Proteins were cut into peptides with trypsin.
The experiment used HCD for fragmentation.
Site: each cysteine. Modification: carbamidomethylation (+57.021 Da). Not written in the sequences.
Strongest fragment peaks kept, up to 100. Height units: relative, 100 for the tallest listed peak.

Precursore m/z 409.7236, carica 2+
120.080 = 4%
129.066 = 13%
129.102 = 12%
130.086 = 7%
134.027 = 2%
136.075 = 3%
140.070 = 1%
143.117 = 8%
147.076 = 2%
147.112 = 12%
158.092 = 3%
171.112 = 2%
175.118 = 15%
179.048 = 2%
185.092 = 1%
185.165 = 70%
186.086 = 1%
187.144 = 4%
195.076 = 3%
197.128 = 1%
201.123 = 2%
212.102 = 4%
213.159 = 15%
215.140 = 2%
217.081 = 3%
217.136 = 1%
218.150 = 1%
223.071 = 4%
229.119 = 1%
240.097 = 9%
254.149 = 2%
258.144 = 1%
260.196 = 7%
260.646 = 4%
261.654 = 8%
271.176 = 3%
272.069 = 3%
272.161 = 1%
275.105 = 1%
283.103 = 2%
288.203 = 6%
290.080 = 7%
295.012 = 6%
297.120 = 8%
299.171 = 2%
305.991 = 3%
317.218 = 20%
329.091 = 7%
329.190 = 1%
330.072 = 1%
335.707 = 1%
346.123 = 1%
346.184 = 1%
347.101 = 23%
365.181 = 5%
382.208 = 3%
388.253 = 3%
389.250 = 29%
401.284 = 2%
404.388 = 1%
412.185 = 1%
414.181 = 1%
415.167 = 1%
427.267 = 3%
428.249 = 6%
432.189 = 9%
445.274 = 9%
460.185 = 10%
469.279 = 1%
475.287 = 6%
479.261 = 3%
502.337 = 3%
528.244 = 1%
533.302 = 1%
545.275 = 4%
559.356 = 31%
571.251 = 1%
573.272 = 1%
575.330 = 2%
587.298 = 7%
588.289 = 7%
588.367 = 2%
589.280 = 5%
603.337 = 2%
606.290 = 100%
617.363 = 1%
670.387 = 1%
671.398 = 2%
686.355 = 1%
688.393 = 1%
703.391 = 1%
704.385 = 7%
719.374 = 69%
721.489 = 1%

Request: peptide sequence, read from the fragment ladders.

The precursor ion (m/z 409.7236, charge 2+) has a neutral mass of 817.433 Da.

y series, C-terminal end first, starting from the mass of water plus a proton (19.018):
y1 147.112: +128.094 = K
y2 260.196: +113.084 = L/I
y3 317.218: +57.022 = G
y5 606.290: +289.072 = a mass that would fit C(+57.02) + E
y6 719.374: +113.084 = L/I
Last y ion to MH+: 99.07 = V

Together the steps give VL<289.072>GLK, with each open stretch written as its mass. L stands for leucine or isoleucine, which have the same mass.

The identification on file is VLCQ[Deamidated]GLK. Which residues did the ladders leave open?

289.072 Da is C[Carbamidomethyl]Q[Deamidated], whose residues add up to 289.073.
Whole peptide: calculated 817.437 Da, measured 817.433.

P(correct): 98%
Peak annotations: y1-H2O = 129.102; y1-NH3 = 130.086; internal GL-CO = 143.117; y1 = 147.112; internal GL = 171.112; a2 = 185.165; b2 = 213.159; y2 = 260.196; internal CQ[Deamidated] = 290.080; y3 = 317.218; internal CQ[Deamidated]G = 347.101; y4-H2O = 428.249; internal LCQ[Deamidated]G = 460.185; y5 = 606.290; y6 = 719.374